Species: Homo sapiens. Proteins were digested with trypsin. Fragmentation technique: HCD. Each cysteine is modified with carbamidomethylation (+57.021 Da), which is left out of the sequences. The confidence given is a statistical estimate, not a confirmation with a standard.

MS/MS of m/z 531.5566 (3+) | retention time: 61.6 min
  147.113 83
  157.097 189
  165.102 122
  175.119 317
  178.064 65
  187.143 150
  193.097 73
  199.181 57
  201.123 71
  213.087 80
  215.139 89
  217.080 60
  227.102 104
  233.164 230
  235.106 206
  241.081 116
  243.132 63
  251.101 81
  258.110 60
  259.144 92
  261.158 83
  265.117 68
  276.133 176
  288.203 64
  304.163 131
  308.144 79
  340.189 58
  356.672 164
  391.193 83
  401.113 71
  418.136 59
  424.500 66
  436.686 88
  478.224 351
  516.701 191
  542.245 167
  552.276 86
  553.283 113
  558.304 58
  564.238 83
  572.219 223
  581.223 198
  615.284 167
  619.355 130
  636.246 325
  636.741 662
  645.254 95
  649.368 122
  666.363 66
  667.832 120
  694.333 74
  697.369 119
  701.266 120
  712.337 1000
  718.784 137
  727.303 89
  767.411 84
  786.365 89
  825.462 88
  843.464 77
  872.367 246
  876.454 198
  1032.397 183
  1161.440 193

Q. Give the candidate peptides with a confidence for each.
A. [+43.0058]-LFQECCPHSTDR - 0.99

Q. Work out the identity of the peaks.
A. 175.119 y1; 391.193 y3; 478.224 y4; 615.284 y5; 308.144 y5^2+; 712.337 y6; 356.672 y6^2+; 872.367 y7; 436.686 y7^2+; 1032.397 y8; 516.701 y8^2+; 1161.440 y9; 581.223 y9^2+; 645.254 y10^2+; 718.784 y11^2+; 157.097 b1; 304.163 b2; 572.219 y9-H2O^2+; 636.246 y10-H2O^2+; 636.741 y10-NH3^2+; 701.266 b11-NH3^2+; 217.080 internal-TD; 258.110 internal-QE; 276.133 internal-FQ; 418.136 internal-QEC